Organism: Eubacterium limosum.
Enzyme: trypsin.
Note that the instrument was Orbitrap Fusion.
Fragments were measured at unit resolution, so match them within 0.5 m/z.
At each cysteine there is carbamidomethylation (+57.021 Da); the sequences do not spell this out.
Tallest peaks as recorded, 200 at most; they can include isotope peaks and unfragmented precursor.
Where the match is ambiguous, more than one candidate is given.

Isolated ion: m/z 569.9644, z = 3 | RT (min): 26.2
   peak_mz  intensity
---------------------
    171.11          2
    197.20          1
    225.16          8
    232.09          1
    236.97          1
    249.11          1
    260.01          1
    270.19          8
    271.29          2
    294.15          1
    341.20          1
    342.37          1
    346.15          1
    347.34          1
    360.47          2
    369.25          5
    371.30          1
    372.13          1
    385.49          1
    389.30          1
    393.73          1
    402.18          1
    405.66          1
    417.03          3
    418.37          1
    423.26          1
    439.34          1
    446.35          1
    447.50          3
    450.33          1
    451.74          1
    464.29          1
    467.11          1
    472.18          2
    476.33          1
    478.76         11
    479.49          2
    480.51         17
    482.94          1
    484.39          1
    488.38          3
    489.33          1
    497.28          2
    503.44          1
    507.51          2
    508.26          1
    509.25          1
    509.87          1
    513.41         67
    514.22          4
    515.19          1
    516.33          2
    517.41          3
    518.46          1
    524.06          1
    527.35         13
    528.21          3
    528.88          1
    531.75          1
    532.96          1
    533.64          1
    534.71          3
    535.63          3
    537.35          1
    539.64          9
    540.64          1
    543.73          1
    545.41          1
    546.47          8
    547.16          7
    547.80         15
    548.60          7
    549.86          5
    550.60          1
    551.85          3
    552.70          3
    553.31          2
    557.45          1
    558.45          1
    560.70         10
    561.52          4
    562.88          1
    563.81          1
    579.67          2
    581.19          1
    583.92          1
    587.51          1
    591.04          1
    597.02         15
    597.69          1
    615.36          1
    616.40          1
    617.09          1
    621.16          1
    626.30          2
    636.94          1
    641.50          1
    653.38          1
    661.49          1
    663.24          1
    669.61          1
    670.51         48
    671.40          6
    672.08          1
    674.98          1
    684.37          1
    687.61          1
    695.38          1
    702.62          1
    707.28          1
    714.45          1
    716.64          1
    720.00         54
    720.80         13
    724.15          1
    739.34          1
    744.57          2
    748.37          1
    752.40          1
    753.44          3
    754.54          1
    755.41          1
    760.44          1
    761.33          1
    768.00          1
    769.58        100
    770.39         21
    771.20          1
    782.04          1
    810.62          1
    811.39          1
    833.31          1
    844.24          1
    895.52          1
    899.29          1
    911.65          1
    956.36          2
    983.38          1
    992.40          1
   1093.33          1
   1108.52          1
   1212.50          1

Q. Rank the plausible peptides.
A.
1. AVVVFVHGLCEHQGR (secure, 99%)

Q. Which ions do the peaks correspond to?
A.
769.58: y13++
513.41: y13+++
720.00: y12++
670.51: y11++
480.51: y12+++
597.02: y10++
478.76: y8++
546.47: y14+++
270.19: b3
547.16: y9++
369.25: b4
447.50: y11+++
488.38: a5
171.11: b2
516.33: b5
956.36: y8